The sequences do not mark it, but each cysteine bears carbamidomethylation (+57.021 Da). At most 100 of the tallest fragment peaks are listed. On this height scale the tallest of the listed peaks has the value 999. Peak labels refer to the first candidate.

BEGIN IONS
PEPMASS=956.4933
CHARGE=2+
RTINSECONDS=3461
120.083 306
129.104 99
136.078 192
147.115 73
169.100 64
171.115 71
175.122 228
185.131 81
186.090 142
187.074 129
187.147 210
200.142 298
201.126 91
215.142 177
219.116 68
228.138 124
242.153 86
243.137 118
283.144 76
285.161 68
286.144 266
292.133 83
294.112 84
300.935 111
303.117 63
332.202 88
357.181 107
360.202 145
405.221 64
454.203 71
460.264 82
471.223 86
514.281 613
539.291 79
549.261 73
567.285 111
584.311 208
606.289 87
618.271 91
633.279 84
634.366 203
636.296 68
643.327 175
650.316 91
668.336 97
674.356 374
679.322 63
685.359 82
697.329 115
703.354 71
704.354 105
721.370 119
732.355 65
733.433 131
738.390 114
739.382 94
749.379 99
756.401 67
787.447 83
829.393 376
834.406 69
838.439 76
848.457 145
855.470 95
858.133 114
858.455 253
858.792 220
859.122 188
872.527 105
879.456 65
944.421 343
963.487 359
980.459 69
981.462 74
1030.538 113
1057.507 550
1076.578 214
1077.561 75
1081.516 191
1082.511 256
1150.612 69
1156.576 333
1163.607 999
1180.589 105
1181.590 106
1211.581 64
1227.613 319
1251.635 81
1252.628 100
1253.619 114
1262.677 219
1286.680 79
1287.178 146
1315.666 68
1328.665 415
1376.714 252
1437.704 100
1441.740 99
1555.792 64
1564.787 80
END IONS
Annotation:
y1 +R: 175.122
y6: 634.366
y7 +V: 733.433
y8 +D: 848.457
y9 +D: 963.487
y10 +L: 1076.578
y11 +S: 1163.607
y12 +V: 1262.677
y13 +N: 1376.714
y15 +GM: 1564.787
b2 +LS: 201.126
b4 +FG: 405.221
b7 +MNV: 749.379
b6-NH3: 633.279
b7-NH3: 732.355
internal SFG: 292.133
internal GMN: 303.117
imm. F: 120.083
Ranked matches:
1. LSFGMNVSLDDVSTTGIR (99%)
Modifications: none
Share of listed intensity explained: 24%
Bonds covered: 12 of 17
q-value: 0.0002
Species: Brochothrix thermosphacta
Measured neutral mass: 1910.972 Da
Order not fixed by the main ion series: L1-S2, S13-I17

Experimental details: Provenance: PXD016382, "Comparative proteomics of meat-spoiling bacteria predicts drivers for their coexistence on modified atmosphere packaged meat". Sample conditions: material: bacterial cells; medium: meat simulation medium; time: exponential growth phase. The proteins had been digested by trypsin. Spectra from Q Exactive HF-X, fragmentation method HCD.